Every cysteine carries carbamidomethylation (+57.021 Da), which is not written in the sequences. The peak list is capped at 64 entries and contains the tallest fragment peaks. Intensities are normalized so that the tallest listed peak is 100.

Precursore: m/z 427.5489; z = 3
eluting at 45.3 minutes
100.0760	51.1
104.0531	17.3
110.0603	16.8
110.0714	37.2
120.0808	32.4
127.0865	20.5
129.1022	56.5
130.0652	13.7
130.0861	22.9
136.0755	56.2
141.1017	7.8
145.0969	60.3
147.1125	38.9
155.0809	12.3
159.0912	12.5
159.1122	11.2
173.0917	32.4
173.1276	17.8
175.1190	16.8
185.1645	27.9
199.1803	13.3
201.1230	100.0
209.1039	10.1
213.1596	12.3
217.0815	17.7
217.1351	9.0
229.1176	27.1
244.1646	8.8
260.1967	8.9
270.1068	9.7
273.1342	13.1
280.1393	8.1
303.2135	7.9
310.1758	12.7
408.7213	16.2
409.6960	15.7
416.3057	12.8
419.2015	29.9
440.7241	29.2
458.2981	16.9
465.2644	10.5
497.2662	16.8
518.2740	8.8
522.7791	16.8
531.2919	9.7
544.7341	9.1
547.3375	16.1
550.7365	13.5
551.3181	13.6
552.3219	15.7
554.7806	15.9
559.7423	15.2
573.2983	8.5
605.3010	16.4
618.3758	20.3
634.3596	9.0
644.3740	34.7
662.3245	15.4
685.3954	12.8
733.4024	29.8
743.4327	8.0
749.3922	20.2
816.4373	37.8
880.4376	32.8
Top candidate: ATDIM[Oxidation]DAMLRK, 0.99
Mods: oxidation on M5; Molecular formula: C52H93N15O18S2; Monoisotopic mass: 1279.6264 Da; Intensity explained: 39%; Bonds covered: 9 of 10; From protein: A-kinase anchor protein 3 (AKAP3, O75969); Position in protein: 370-380; Organism: Homo sapiens; Neutral mass: 1279.625 Da; Residues the ladder does not order: M8-L9
Peak assignments: imm(M) (104.05); y1-18 (129.10); y1-17 (130.09); a2 (145.10); y1 (147.11); b2-18 (155.08); b2 (173.09); b3-18 (270.11); y2 (303.21); y7-64^2+ (408.72); y7^2+ (440.72); y8-64^2+ (465.26); y8^2+ (497.27); y9-64^2+ (522.78); y4 (547.34); y9^2+ (554.78); y10-64^2+ (573.30); y10^2+ (605.30); y5 (618.38); y6 (733.40); y7-64 (816.44); y7 (880.44)

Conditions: The biological material was derived from Homo sapiens. The sample: material: ejaculated spermatozoa. enzyme=trypsin. The spectra were recorded with HCD fragmentation.